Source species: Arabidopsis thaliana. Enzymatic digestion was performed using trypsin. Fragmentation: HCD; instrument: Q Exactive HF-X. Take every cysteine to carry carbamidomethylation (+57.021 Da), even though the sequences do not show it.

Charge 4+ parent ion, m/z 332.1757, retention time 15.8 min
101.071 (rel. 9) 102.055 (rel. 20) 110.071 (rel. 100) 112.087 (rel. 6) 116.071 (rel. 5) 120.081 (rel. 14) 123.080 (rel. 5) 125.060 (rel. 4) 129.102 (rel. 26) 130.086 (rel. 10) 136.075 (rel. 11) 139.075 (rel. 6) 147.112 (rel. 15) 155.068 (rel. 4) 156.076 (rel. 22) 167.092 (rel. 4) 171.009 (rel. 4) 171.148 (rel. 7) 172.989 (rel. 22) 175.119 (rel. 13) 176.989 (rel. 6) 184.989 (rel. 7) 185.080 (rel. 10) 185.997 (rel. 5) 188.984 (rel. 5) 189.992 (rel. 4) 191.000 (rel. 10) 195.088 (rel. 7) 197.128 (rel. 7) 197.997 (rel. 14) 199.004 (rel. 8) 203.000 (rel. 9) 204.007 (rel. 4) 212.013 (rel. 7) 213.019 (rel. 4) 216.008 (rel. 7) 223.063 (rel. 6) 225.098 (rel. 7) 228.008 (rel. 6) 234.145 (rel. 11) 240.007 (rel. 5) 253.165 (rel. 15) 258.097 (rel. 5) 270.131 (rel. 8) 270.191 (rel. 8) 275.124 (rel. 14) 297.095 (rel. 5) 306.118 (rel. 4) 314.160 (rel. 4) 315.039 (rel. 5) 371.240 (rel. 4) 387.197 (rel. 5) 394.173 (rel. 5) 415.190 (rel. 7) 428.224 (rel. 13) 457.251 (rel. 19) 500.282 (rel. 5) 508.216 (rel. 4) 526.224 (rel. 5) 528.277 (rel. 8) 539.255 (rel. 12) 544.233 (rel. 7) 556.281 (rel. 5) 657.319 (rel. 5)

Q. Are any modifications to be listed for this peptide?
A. None.

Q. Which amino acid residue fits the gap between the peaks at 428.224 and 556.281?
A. A difference of 128.057 is observed; it matches glutamine (Q), residue mass 128.059.

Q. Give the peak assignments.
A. y1 at 147.112; y2 at 234.145; y4 at 428.224; y5 at 556.281; b2 at 270.191; b4 at 528.277; b5 at 657.319; y1-H2O at 129.102; y1-NH3 at 130.086; y5-NH3 at 539.255; y5-NH3++ at 270.131; b2-NH3 at 253.165; a3 at 371.240; a4 at 500.282; int REE at 415.190; int REEE at 544.233; Q immonium at 101.071; E immonium at 102.055; H immonium at 110.071; R-NH3 immonium at 112.087

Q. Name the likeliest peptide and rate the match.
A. {"LREEELQGHSK": "99%"}

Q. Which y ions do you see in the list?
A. y1, y2, y4 and y5.

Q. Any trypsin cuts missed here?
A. After R2; 1 in total.

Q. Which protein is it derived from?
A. DEAD-box ATP-dependent RNA helicase 50 (RH50, Q8GUG7), residues 436 to 446 (shared; other genes: 2).